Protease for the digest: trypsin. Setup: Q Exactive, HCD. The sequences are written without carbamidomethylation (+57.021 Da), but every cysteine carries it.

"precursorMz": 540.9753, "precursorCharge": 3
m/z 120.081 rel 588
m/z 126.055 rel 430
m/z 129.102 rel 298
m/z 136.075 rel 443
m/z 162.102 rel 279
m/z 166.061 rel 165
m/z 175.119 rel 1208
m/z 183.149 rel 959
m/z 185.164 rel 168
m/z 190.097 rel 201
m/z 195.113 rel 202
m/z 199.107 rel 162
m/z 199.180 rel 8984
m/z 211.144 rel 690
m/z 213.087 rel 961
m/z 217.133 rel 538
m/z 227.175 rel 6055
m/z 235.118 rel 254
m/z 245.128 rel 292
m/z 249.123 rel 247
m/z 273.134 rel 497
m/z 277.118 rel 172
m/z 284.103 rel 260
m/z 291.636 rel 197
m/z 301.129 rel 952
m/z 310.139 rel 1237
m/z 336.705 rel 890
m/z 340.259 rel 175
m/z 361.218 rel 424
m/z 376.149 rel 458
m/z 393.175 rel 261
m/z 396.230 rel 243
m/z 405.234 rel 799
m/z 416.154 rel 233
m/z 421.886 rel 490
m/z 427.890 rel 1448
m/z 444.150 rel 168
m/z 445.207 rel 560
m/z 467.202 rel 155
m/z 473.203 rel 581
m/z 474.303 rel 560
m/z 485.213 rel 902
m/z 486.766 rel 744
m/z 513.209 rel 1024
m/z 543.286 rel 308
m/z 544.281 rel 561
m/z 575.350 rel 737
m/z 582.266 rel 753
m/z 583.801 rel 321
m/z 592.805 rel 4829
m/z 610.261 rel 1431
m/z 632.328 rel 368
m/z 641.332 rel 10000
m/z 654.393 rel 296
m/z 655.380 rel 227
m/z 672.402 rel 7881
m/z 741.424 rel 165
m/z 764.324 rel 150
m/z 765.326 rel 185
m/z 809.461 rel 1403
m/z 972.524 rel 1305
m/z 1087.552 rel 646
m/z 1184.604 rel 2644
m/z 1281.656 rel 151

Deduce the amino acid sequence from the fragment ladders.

A neutral mass of 1619.904 Da follows from the precursor at m/z 540.9753 with charge 3+.

The y series goes from the C-terminus, and its starting value is water plus a proton (19.018):
y1 175.119: +156.101 = R
y? 361.218: +186.099 = a mass that would fit W, or S + V
y? 474.303: +113.085 = L/I
y? 575.350: +101.047 = T
y? 672.402: +97.052 = P
y? 809.461: +137.059 = H
y? 972.524: +163.063 = Y
y? 1087.552: +115.028 = D
y? 1184.604: +97.052 = P
y? 1281.656: +97.052 = P
MH+ exceeds the last y ion by 339.26, corresponding to residues not identified by this step

b series, reading in from the N-terminus, initial value a proton (1.007):
b2 227.175: +226.168 = a mass that would fit L/I + L/I
b3 340.259: +113.084 = L/I

Together the steps give {226.168}LPPDYHPTL{186.099}R, with each open stretch written as its mass. L stands for leucine or isoleucine, which have the same mass.

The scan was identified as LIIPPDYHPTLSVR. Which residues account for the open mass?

226.168: LI, 226.168 by calculation
186.099: SV, 186.100 by calculation
Total: 1619.904 Da calculated, 1619.904 Da from the precursor.

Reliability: 0.99
Explained peaks: 641.332 y11^2, 199.180 a2, 672.402 y6, 227.175 b2, 592.805 y10^2, 1184.604 y10, 427.890 y11^3, 610.261 int. PPDYH, 809.461 y7, 972.524 y8, 310.139 int. PPD, 175.119 y1, 513.209 int. PDYH, 213.087 int. PD, 183.149 int. IP-CO, 301.129 int. YH, 336.705 y6^2, 405.234 y7^2, 486.766 y8^2, 575.350 y5, 211.144 int. IP, 1087.552 y9, 473.203 int. PPDY, 544.281 y9^2, 474.303 y4, 273.134 int. YH-CO, 376.149 int. PDY, 136.075 imm. Y, 361.218 y3, 632.328 y11-H2O^2, 583.801 y10-H2O^2, 654.393 y6-H2O, 235.118 int. HP, 396.230 y7-H2O^2, 416.154 int. DYH, 655.380 y6-NH3, 195.113 int. PP, 340.259 b3, 199.107 int. PT, 1281.656 y11